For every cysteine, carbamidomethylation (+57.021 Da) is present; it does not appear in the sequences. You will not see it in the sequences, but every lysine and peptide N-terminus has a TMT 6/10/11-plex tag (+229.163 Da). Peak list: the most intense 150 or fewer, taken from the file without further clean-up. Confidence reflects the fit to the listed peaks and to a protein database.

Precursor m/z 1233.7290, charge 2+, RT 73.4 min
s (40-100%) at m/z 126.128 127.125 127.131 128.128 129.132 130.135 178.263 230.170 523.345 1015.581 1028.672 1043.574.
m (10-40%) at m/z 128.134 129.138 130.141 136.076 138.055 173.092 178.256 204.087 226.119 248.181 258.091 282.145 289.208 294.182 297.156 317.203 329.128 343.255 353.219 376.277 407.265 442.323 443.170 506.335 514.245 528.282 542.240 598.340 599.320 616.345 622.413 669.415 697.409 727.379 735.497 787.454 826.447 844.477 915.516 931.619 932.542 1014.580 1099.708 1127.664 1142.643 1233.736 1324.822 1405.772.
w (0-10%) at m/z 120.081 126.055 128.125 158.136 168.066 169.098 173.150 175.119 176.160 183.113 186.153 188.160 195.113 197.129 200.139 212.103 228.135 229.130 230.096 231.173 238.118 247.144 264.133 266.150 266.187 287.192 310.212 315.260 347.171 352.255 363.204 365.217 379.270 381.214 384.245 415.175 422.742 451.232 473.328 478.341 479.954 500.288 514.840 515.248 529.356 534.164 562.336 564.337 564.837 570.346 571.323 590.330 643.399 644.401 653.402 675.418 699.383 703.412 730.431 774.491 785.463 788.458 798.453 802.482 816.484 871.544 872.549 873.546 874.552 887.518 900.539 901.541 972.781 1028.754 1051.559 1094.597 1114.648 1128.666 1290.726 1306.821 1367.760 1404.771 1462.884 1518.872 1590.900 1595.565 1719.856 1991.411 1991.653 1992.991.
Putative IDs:
* SPPSVFAQVPQAPPVLVFK - 99%
Modifications: only the fixed ones | Bond coverage: 14 of 18 | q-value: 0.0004 | Protein's organism: Cricetulus griseus | Neutral mass: 2465.443 Da
Assigned peaks: 376.277 -> y1; 523.345 -> y2; 622.413 -> y3; 735.497 -> y4; 931.619 -> y6; 1028.672 -> y7; 1099.708 -> y8; 1324.822 -> y10; 317.203 -> b1; 598.340 -> b4; 697.409 -> b5; 844.477 -> b6; 915.516 -> b7; 1043.574 -> b8; 1142.643 -> b9; 1367.760 -> b11; 289.208 -> a1; 570.346 -> a4; 669.415 -> a5; 816.484 -> a6; 887.518 -> a7; 1015.581 -> a8; 1114.648 -> a9; 1233.736 -> precursor++; 264.133 -> int. PPS-H2O; 266.150 -> int. APP; 282.145 -> int. PPS; 294.182 -> int. PPV; 297.156 -> int. PQA; 310.212 -> int. PVL; 347.171 -> int. FAQ; 365.217 -> int. APPV; 381.214 -> int. PPSV; 407.265 -> int. PPVL; 506.335 -> int. PPVLV; 528.282 -> int. PPSVF; 590.330 -> int. PQAPPV; 599.320 -> int. PPSVFA; 653.402 -> int. PPVLVF; 120.081 -> immonium F; 230.170 -> whole tag; 126.128 -> tag reporter; 127.125 -> tag reporter; 127.131 -> tag reporter; 128.125 -> tag reporter; 128.128 -> tag reporter; 128.134 -> tag reporter; 129.132 -> tag reporter; 129.138 -> tag reporter; 130.135 -> tag reporter; 130.141 -> tag reporter; 231.173 -> whole tag iso1

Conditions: The origin of the sample is Cricetulus griseus. Recorded for this sample: tmt channels: CHO-K1-IgG cells, CHL-YN-IgG cells, lung tissue (triplicates); fraction: 24. Digest: trypsin. Mass spectrometer Orbitrap Fusion Lumos, fragmentation HCD.